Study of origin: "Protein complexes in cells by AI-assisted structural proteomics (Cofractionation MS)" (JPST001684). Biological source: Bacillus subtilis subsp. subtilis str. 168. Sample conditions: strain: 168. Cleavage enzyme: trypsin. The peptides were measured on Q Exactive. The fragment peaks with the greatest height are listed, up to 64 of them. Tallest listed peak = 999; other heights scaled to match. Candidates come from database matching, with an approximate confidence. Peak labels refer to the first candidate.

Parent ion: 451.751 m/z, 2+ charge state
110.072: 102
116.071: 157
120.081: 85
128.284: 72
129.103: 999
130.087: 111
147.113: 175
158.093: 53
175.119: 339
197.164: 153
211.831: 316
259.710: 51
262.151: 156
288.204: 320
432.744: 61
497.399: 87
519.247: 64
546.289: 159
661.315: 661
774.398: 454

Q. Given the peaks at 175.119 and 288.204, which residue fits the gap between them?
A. The two peaks differ by 113.085; this matches leucine or isoleucine (L/I), residue mass 113.084.

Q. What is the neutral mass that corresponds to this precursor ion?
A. The neutral mass is 901.487 Da, from (m/z − 1.00728) × 2.

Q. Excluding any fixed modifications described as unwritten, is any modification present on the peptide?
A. No reportable modification.

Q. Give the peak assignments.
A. 175.119 (y1); 288.204 (y2); 546.289 (y4); 661.315 (y5); 774.398 (y6); 158.093 (y1-NH3)

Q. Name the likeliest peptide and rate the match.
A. {"KLDEELR": "99%"}

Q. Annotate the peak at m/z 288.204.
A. The peak at m/z 288.204 belongs to y2, i.e. the last 2 residues (LR), charge 1+.

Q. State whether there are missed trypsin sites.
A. Cleavage was missed after K1, for a total of 1.

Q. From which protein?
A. Serine--tRNA ligase (serS, P37464), residues 85 to 91.

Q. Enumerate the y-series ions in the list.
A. y1, y2, y4, y5 and y6.